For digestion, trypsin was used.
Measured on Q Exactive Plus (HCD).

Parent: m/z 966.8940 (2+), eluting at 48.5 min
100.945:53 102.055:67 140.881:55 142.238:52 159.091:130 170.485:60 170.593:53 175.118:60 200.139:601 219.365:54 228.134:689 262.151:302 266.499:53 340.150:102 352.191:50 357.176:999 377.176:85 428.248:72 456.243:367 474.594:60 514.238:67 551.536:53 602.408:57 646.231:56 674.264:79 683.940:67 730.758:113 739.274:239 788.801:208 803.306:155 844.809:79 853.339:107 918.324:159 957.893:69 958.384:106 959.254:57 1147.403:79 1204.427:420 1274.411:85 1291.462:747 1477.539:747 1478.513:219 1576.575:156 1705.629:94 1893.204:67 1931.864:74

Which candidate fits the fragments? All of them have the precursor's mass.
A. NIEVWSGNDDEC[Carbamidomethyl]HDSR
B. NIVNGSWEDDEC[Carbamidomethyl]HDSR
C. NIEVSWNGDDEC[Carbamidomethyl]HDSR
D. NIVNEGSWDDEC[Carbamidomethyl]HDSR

A, NIEVWSGNDDEC[Carbamidomethyl]HDSR.

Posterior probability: 0.99
Annotated peaks: 357.176 is b3 | 1291.462 is y11 | 1477.539 is y12 | 228.134 is b2 | 200.139 is a2 | 1204.427 is y10 | 456.243 is b4 | 262.151 is y2 | 739.274 is y12++ | 788.801 is y13++ | 918.324 is y7 | 803.306 is y6 | 159.091 is immonium W | 730.758 is y12-NH3++ | 853.339 is y14++ | 958.384 is p-NH3++ | 340.150 is b3-NH3 | 1705.629 is y14 | 1274.411 is y11-NH3 | 377.176 is y3 | 674.264 is y5 | 844.809 is y14-NH3++ | 1147.403 is y9 | 428.248 is a4 | 957.893 is p-H2O++ | 514.238 is y4 | 102.055 is immonium E | 175.118 is y1 | 646.231 is y11++